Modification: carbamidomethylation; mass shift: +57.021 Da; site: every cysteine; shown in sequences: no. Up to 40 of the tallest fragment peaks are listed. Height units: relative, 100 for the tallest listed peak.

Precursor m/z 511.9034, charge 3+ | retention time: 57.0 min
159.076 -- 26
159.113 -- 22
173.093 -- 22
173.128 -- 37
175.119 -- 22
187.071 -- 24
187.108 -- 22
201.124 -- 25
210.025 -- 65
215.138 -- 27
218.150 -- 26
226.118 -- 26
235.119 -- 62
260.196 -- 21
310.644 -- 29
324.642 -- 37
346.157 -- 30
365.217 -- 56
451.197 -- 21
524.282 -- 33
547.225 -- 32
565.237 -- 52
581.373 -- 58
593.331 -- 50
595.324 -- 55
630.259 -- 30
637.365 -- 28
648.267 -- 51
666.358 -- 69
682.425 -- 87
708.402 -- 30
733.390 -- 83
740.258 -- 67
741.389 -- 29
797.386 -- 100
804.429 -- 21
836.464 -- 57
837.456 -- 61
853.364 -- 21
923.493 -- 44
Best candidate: HPESNTAGM(ox)DIFAK
Estimated probability: 99%
PTMs: oxidation on M9; Calculated monoisotopic mass: 1532.6929 Da; Error: -3.0 ppm; Bonds covered: 7 of 13
Annotated peaks:
- y2-17, 201.124
- y2, 218.150
- b2, 235.119
- b6-18^2, 324.642
- y3, 365.217
- b4, 451.197
- b5-18, 547.225
- b5, 565.237
- y5, 593.331
- b6-18, 648.267
- y7-64, 733.390
- y7, 797.386
- y8-64, 804.429

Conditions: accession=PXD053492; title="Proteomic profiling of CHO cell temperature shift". The sample comes from Cricetulus griseus. Experimental condition: strain: CHO-K1 (monoclonal antibody producing); material: cells; medium: SFM-II; treatment: 37 °C (no shift). Enzymatic digestion was performed using trypsin. Instrument: Orbitrap Eclipse (fragmentation by HCD).